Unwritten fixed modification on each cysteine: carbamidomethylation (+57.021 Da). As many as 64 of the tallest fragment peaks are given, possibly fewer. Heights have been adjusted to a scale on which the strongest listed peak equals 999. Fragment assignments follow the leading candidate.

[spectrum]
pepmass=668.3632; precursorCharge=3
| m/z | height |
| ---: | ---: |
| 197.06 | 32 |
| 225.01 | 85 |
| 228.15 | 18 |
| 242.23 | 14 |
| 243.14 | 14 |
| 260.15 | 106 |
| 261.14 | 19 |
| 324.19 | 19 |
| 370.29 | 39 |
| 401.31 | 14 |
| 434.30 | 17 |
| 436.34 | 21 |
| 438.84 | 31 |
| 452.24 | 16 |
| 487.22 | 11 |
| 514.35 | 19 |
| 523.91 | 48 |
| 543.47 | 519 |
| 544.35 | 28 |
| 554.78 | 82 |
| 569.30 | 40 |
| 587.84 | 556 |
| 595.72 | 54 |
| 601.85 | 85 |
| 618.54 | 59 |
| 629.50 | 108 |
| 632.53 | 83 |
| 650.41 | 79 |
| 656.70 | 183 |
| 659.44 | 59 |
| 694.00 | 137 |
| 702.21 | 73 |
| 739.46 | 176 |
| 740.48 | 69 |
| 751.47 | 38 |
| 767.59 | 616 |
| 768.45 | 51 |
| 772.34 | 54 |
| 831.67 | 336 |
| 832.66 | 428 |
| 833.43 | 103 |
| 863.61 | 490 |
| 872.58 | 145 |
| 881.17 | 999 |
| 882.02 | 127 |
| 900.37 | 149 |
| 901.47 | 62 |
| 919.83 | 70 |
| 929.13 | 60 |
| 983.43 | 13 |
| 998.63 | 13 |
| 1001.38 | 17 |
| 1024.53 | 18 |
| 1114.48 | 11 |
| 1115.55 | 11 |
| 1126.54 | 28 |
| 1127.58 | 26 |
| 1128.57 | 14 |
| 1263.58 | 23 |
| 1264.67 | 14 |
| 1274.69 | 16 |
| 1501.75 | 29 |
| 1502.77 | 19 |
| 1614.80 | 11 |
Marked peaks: {"260.15": "y2+ +LK", "772.34": "y6+", "436.34": "y7++ +V", "543.47": "y9++ +TL", "629.50": "y11++ +GD", "694.00": "y12++ +E", "767.59": "y13++ +F", "831.67": "y14++ +K", "554.78": "y14+++", "881.17": "y15++ +V", "587.84": "y15+++", "1501.75": "b13+", "751.47": "b13++", "1614.80": "b14+ +I", "872.58": "b15++ +E", "929.13": "b16++ +L", "225.01": "b2-H2O+", "900.37": "b8-H2O+", "863.61": "b15-H2O++", "901.47": "b8-H2O+ 13C", "1502.77": "b13+ 13C"}
Potential peptides: {"[Acetyl]-AEVKFEGDTLVNRIELK": 0.80}

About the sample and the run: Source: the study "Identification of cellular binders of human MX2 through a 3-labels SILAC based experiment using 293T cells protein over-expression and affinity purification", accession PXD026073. Sampled organism(s): Homo sapiens. Enzyme used for proteolysis: trypsin. The mass spectrometer used for acquisition was LTQ Orbitrap Velos. Fragments were measured at unit resolution, so match them within 0.5 m/z.